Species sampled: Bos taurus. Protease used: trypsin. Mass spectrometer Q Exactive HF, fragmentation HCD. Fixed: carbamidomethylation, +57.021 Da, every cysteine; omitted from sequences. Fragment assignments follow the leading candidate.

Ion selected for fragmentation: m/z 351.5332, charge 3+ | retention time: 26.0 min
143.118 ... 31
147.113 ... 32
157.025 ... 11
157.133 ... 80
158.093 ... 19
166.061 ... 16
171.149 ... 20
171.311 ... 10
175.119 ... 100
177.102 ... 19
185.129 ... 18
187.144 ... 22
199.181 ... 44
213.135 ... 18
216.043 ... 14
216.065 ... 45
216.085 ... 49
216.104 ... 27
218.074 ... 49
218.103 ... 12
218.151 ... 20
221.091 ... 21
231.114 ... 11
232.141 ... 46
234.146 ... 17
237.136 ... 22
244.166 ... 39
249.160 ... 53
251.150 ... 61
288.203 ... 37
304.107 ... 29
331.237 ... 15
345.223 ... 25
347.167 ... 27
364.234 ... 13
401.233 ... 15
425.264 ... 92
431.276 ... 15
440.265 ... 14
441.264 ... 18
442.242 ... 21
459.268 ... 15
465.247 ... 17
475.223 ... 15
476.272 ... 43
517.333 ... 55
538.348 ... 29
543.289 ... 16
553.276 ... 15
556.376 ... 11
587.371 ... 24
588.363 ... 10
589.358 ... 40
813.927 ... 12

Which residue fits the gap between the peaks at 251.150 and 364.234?
The spacing of 113.084 matches leucine or isoleucine (L/I), whose residue mass is 113.084.

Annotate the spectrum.
175.12 [y1] | 288.20 [y2] | 345.22 [y3] | 459.27 [y4] | 251.15 [b2] | 364.23 [b3] | 158.09 [y1-NH3] | 442.24 [y4-NH3]

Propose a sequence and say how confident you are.
* IHLTENGLR [very high, 99%]

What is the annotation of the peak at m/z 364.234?
The signal at m/z 364.234 is annotated b3: the first 3 residues (IHL), charge 1+.